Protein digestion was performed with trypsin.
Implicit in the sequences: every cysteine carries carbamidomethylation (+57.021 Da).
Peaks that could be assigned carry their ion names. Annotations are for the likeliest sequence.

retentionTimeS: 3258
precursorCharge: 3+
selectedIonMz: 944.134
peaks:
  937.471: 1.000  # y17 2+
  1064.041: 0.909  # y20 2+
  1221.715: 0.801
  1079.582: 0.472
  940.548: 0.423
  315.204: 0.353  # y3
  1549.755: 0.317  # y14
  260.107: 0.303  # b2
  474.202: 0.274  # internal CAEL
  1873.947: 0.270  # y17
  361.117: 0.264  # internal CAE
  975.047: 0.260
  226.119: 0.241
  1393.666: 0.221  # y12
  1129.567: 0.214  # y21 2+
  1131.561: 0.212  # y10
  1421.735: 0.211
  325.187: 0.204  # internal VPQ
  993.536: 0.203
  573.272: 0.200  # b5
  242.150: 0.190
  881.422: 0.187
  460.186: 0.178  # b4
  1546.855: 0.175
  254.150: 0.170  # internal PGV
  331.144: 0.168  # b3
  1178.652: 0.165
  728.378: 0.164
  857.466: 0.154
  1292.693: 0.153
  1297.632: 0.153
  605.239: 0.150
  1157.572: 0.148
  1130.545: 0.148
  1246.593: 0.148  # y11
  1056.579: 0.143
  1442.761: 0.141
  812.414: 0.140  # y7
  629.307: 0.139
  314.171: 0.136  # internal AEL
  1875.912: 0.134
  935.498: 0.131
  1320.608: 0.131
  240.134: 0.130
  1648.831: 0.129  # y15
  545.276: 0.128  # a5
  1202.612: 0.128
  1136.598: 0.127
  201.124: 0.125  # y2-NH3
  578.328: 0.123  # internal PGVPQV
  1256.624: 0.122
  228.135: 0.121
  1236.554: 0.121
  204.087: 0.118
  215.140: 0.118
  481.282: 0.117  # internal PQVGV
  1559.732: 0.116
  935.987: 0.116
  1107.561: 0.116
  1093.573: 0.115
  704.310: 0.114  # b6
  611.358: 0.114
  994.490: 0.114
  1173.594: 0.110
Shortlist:
1) VCAELMPGVPQVGVFDTAFHQTMPAK (99%)
Elemental formula: C126H196N32O36S3 | Calculated mass: 2829.3652 Da | Share of listed intensity explained: 48% | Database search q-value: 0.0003 | Precursor neutral mass: 2829.380 Da | Stretches of unproven order: V1-C2, P7-V9, P10-Q11, G13-V14, T17-F19, H20-M23, P24-K26